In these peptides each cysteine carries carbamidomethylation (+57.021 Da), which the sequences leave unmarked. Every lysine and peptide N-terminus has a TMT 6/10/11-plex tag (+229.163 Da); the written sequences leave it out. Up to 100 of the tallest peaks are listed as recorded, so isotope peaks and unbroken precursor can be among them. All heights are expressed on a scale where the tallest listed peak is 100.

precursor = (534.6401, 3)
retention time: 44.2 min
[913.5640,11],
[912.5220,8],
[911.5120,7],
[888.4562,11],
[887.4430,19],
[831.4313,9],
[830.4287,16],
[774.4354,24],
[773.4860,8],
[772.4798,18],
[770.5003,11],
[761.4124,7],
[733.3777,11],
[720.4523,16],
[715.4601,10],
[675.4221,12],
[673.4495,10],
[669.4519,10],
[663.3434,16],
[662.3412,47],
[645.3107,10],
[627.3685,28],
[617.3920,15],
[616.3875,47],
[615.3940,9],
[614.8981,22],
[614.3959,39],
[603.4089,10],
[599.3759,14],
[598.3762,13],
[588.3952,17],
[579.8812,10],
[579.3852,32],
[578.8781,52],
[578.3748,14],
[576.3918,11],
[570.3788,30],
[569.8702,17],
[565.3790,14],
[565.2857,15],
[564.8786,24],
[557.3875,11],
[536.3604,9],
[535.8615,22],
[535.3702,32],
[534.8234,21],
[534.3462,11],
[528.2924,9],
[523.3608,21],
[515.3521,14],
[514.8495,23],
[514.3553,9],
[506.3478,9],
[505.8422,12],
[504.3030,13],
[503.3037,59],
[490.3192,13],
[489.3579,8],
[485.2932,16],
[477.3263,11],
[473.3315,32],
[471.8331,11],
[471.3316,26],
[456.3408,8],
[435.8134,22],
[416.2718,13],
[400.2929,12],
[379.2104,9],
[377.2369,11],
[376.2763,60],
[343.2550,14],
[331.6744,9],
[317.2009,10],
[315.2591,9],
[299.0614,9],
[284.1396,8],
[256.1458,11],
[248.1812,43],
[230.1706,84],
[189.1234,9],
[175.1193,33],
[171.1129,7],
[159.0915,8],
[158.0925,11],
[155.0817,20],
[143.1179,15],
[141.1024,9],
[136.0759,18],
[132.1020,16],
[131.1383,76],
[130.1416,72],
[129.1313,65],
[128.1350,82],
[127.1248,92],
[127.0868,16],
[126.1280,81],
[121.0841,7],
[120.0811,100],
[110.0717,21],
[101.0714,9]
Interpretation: SVSLVGPAPWGFR
Posterior probability: 99%
Modified residues: only the fixed ones
Calculated monoisotopic mass: 1600.8929 Da
Bond coverage: 11 of 12
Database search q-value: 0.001
Order not fixed by the main ion series: G11-F12
Peak identities: y1 at 175.1193; y3 at 379.2104; y4 at 565.2857; y5 at 662.3412; y5++ at 331.6744; y6 at 733.3777; y7 at 830.4287; y8 at 887.4430; b1 at 317.2009; b2 at 416.2718; b3 at 503.3037; b4 at 616.3875; b5 at 715.4601; b6 at 772.4798; y1-NH3 at 158.0925; y5-NH3 at 645.3107; b3-H2O at 485.2932; b4-H2O at 598.3762; a4 at 588.3952; F immonium at 120.0811; W immonium at 159.0915; tag ion at 230.1706; reporter at 126.1280; reporter at 127.1248; reporter at 128.1350; reporter at 129.1313; reporter at 130.1416; reporter at 131.1383; F immonium isotope at 121.0841; b3 isotope at 504.3030; b4 isotope at 617.3920; y5 isotope at 663.3434; b6 isotope at 773.4860; y7 isotope at 831.4313

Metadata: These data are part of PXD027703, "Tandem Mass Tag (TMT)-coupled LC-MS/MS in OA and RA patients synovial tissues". Material from Homo sapiens was analysed. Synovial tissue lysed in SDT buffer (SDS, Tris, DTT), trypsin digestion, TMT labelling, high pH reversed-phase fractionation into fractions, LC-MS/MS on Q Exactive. The sample: run type: fraction series; material: synovial tissue; mixed groups: rheumatoid arthritis pools and osteoarthritis pools; extract: high pH reversed-phase peptide fraction. The protease here was trypsin. The fragmentation method was HCD, and the measurements were made on Q Exactive.